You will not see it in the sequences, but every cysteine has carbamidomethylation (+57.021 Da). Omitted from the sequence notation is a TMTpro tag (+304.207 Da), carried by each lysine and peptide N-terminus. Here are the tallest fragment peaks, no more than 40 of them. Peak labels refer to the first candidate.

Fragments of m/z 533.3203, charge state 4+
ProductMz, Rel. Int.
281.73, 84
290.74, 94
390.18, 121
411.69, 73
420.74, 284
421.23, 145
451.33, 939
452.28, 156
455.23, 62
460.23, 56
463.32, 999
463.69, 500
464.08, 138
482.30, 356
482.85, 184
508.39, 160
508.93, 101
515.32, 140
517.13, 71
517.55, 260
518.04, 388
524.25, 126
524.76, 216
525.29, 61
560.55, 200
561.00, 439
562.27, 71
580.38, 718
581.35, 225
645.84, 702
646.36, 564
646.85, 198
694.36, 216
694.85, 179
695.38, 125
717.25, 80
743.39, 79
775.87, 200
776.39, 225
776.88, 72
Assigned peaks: 451.33 [y1]; 580.38 [y2]; 290.74 [y2++]; 743.39 [y3]; 420.74 [y4++]; 482.30 [b3++]; 645.84 [b6++]; 694.36 [b7++]; 776.39 [b8++]; 562.27 [y2-H2O]; 452.28 [y1 13C]; 581.35 [y2 13C]
Sequence: KLLPDDPYEK
ID confidence: 0.98
Mods: only the fixed ones; Formula: C80[13C]21H163N15[15N]6O27; Matched intensity: 41%; Backbone bonds with an ion: 5 of 9; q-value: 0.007; Protein's organism: Homo sapiens; Observed mass: 2129.252 Da

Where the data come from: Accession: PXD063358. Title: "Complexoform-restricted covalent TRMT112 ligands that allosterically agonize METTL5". The biological source of the sample is Homo sapiens. Conditions of this sample: strain: Ramos; material: cells; extract: streptavidin enrichment of probe-labelled proteins (protein-directed ABPP); method: TMT multiplex, MS3, Orbitrap; multiplexed conditions: DMSO or competitors FWG-1A, FWG-1B, FWG-2A, FWG-2B (50 µM, 3 h) followed by alkyne probes FWG-3A, FWG-3B, FWG-4A, FWG-4B (10 µM, 1 h); fraction: 07. The protease used was trypsin. The method of fragmentation was CID. Fragment tolerance: 0.5 m/z.